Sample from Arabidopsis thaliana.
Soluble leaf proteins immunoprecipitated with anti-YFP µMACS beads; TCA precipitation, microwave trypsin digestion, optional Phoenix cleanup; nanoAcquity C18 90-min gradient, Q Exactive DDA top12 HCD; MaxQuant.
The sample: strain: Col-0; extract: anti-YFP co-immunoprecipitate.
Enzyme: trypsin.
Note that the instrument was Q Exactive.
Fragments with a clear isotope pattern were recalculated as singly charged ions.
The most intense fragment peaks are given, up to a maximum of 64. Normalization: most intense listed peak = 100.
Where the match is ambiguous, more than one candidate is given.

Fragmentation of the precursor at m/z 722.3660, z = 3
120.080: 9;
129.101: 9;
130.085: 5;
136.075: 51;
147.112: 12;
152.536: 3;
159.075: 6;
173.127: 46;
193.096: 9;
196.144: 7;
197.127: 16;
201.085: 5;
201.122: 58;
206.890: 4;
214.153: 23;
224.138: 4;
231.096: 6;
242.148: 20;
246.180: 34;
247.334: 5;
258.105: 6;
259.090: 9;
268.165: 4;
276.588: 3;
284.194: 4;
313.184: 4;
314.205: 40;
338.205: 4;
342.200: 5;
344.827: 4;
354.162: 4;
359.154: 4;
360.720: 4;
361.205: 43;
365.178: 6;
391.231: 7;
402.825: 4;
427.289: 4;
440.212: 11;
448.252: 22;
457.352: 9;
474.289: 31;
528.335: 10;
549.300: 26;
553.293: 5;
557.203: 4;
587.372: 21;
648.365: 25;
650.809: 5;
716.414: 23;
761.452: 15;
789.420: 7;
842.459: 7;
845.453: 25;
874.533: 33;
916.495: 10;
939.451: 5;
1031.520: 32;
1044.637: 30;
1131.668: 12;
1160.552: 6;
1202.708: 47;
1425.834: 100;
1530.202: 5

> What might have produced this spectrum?
TVLLTEQGYEDAEEILDVK
How sure: almost certain

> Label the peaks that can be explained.
129.10 (y(1)-H2O), 130.09 (y(1)-NH3), 136.08 (Imm-Y), 147.11 (y(1)), 173.13 (a(2)), 201.09 (int(AE)), 201.12 (b(2)), 231.10 (int(TE)), 246.18 (y(2)), 258.11 (int(EQ)), 259.09 (int(EE)), 314.21 (b(3)), 342.20 (int(ILD)), 359.15 (int(TEQ)), 361.21 (y(3)), 427.29 (b(4)), 474.29 (y(4)), 528.34 (b(5)), 587.37 (y(5)), 716.41 (y(6)), 842.46 (b(8)), 845.45 (y(7)), 916.50 (y(8)), 1031.52 (y(9)), 1160.55 (y(10))

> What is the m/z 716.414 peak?
m/z 716.414 represents y(6), namely the last 6 residues (EILDVK), charge 1+.